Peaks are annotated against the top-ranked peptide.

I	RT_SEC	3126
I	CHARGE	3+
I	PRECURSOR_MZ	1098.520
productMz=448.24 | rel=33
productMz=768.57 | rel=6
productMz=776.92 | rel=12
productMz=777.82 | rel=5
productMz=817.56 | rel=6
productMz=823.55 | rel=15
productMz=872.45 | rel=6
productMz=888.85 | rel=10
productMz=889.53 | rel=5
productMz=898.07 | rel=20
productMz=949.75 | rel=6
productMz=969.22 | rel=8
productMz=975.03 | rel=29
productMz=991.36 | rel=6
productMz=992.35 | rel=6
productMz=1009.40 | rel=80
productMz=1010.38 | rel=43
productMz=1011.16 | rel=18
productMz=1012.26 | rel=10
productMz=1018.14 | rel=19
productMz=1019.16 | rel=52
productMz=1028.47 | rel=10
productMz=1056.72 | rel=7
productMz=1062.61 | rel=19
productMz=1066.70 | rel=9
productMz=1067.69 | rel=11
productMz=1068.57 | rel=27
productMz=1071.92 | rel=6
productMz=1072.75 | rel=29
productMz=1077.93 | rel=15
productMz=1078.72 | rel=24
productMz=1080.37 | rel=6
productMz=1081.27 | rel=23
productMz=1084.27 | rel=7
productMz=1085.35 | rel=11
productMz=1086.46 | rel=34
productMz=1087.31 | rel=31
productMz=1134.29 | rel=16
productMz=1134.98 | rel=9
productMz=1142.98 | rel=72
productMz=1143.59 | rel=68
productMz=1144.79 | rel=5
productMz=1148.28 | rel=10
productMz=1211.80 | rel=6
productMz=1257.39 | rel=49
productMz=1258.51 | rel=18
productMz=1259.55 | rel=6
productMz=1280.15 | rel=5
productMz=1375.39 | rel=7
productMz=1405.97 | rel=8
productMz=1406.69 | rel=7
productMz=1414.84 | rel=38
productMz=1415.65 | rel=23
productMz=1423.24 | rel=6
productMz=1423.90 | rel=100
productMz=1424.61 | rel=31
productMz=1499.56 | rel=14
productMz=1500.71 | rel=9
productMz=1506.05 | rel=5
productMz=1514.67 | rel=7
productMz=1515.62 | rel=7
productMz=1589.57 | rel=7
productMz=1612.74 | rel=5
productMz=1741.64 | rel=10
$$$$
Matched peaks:
448.24 → y_3
872.45 → y_7
1009.40 → y_8
776.92 → y_13^2
898.07 → y_15^2
1019.16 → y_17^2
823.55 → y_20^3
975.03 → y_24^3
1018.14 → y_25^3
1257.39 → b_10
1499.56 → b_12
1612.74 → b_13
1741.64 → b_14
1085.35 → b_18^2
1142.98 → b_19^2
1211.80 → b_20^2
1280.15 → b_21^2
1423.90 → b_24^2
991.36 → y_8-H2O
888.85 → y_15-H2O^2
1067.69 → y_18-H2O^2
1134.29 → b_19-H2O^2
1414.84 → b_24-H2O^2
1010.38 → y_8 iso1
1258.51 → b_10 iso1
1500.71 → b_12 iso1
Proposed peptide: (+42.01)-AEELVLERC(+57.02)DLELETNGRDHHTADLC(+57.02)R, 90%
Modifications: acetylation on the N-terminus, carbamidomethylation on C9 and carbamidomethylation on C26 | Molecular formula: C134H217N43O50S2 | Theoretical neutral mass: 3292.5201 Da | Backbone bonds with an ion: 12 of 26 | Order not fixed by the main ion series: A1-E2, L4-E7, R8-D10, L11-E12, T15-R18, T22-D24, L25-R27

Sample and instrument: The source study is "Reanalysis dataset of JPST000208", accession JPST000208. The biological source of the sample is Homo sapiens. The sample: material: cultured cells; health: colorectal cancer; mixed cell lines: SW480 (non-metastatic) and SW620 (metastatic). For digestion, trypsin was used. Spectrometer: LTQ Orbitrap Velos. Low-resolution MS/MS; allow 0.5 m/z on fragment masses.